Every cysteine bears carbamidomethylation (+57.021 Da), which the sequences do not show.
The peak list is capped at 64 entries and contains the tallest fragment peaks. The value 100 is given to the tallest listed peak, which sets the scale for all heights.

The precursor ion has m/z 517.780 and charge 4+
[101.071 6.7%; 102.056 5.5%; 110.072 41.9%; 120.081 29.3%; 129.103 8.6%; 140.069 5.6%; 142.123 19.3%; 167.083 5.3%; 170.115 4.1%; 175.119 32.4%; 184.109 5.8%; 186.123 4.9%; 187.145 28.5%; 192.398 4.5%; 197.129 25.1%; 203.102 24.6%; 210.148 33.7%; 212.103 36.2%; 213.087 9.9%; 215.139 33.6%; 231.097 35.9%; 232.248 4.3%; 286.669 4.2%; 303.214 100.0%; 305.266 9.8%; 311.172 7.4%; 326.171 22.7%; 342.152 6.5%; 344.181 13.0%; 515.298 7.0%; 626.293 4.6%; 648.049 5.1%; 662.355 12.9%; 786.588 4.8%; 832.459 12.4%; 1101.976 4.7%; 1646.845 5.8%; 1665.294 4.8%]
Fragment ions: 101.07: immonium Q, 102.06: immonium E, 110.07: immonium H, 120.08: immonium F, 175.12: y1, 184.11: int(PN-CO), 187.15: a2, 197.13: b2-H2O, 203.10: int(TE-CO), 212.10: int(PN), 213.09: int(PD), 215.14: b2, 231.10: int(TE), 303.21: y2, 311.17: int(PNV), 326.17: b3-H2O, 344.18: b3, 515.30: y4
Putative IDs:
1. ITELPNVQGFHGIFPDKR: highly likely
Modified residues: none
Calculated monoisotopic mass: 2067.0902 Da
Matched intensity: 74%
Protein match: Nitrous-oxide reductase (nosZ, Q59105)
Taxon: Cupriavidus necator
Residues the ladder does not order: I1-T2, L4-F14, P15-D16

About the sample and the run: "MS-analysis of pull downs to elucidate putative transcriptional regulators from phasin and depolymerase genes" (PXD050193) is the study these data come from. The sample is from Cupriavidus necator H16. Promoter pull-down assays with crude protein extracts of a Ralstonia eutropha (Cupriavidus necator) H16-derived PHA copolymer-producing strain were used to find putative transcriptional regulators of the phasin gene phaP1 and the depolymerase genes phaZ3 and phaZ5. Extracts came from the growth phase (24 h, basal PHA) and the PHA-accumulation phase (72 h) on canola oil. Sample conditions: strain: Re2058/pCB113 (derived from H16); material: promoter pull-down eluate from crude protein extract; medium: mineral salts medium with canola oil and urea; treatment: promoter DNA pull-down. Cleaved with trypsin. Spectra were acquired on Q Exactive HF. Where isotope peaks gave a fragment's charge, it was converted to its singly charged m/z.